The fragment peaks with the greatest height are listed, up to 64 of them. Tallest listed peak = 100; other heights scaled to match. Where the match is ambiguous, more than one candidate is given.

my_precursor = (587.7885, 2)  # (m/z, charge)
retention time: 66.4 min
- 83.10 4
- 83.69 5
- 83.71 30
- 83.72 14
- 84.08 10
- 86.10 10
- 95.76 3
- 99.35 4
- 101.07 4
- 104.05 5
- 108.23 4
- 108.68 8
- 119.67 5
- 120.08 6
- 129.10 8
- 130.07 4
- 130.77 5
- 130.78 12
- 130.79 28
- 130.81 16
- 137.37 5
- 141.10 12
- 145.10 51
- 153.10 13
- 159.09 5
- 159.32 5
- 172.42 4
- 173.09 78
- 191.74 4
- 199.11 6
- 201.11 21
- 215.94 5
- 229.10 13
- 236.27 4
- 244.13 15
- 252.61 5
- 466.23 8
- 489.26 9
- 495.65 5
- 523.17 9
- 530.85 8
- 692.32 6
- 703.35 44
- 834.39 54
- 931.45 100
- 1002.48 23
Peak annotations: 489.26 = y3 | 703.35 = y5 | 834.39 = y6 | 931.45 = y7 | 466.23 = y7^2+ | 1002.48 = y8 | 173.09 = b2 | 244.13 = b3 | 145.10 = a2 | 201.11 = internal PM-CO | 229.10 = internal PM | 101.07 = imm Q | 104.05 = imm M | 159.09 = imm W
Rank 1: TAAPMDVRQW
Estimated confidence: 0.99
Also possible: n/a
Theoretical neutral mass: 1173.5601 Da
Mass error: +2.0 ppm
Intensity explained: 62%
Cleavages seen: 5 of 9
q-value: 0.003
Species: Homo sapiens
Observed mass: 1173.562 Da
Residues whose order the peaks leave open: T1-A2, D6-V7, R8-W10

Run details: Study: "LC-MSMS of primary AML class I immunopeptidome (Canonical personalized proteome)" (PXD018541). Organism(s): Homo sapiens. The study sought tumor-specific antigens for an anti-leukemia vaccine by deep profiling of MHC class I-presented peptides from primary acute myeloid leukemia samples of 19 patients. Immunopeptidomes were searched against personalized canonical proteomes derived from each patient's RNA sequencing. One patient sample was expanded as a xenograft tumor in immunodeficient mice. The sample: material: leukemic blasts; clinical group: acute myeloid leukemia; extract: MHC class I peptides. The peptides were not produced by a protease digestion step. Note that the instrument was Q Exactive HF.